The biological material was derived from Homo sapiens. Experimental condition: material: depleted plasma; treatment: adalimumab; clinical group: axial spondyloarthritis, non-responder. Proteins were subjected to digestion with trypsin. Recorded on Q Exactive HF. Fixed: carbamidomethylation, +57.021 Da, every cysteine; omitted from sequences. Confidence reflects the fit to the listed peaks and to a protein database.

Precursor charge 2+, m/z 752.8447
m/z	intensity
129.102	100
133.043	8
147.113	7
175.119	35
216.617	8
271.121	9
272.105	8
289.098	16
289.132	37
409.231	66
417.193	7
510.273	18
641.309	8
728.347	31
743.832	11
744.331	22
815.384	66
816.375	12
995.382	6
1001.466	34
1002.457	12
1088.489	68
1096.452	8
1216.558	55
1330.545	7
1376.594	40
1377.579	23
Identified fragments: 133.04 Imm-C(cam), 175.12 y1, 271.12 b2-18, 272.11 b2-17, 289.10 internal CQ, 289.13 b2, 409.23 y3, 417.19 b3, 510.27 y4, 641.31 y5, 728.35 y6, 743.83 prec-18(2+), 744.33 prec-17(2+), 815.38 y7, 1001.47 y8, 1088.49 y9, 1096.45 b9, 1216.56 y10, 1330.55 b11, 1376.59 y11
Candidates, best first:
1) KCQSWSSMTPHR - 0.99
Modified residues: only the fixed ones; Formula: C62H97N21O19S2; Calculated monoisotopic mass: 1503.6711 Da; Bond coverage: 10 of 11; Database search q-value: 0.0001; Protein match: Plasminogen (PLG, P00747); Organism: Homo sapiens; Neutral mass: 1503.675 Da